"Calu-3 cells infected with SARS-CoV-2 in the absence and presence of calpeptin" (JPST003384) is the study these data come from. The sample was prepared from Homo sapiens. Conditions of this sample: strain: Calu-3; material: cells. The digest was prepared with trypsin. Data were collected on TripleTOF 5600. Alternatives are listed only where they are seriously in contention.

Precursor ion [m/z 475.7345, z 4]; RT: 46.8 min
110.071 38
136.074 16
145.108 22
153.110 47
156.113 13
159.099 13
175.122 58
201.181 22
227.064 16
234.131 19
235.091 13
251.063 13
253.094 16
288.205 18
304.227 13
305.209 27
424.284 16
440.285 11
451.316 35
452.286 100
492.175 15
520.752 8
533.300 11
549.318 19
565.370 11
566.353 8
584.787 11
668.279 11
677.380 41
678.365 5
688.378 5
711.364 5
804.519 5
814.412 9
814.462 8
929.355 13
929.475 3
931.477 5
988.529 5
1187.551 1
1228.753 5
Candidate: (itraq8)-FIC(mmts)EQDHQNFLR
Conf.: secure, 99%
PTMs: an iTRAQ 8-plex tag on the N-terminus and methylthio (MMTS) blocking on C3
Formula: C76[13C]7H126N23[15N]O23S2
Theoretical neutral mass: 1898.9074 Da
Error: +0.8 ppm
Explained intensity: 48%
Bonds covered: 7 of 11
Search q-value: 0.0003
Protein match: Heat shock protein 105 kDa (HSPH1, Q92598)
Interpreted peaks:
110.071 immonium H
175.122 y1
253.094 internal DH
288.205 y2
424.284 a1
452.286 b1
520.752 y8-NH3 2+
549.318 y4
565.370 b2
584.787 y9-H2O 2+
668.279 y10 2+
677.380 y5
929.475 y7